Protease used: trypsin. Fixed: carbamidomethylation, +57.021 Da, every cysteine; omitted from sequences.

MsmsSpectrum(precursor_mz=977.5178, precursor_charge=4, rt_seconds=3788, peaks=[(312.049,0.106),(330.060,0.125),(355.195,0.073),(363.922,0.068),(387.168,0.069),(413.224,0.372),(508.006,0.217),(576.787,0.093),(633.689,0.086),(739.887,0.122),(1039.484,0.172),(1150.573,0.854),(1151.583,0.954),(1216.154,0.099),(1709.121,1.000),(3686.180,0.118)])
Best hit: RAGQPAQQSDLINVAQLTAQYYVLKPEVGNAEHAVK
Certainty: 0.60
Other possibilities: other (0.40)
Measured neutral mass: 3906.042 Da
Peaks accounted for:
1150.573	y(11)
413.224	b(4)
1039.484	b(10)
576.787	b(11)²⁺ +L
739.887	b(14)²⁺ +INV
355.195	KPE internal
1151.583	y(11) iso1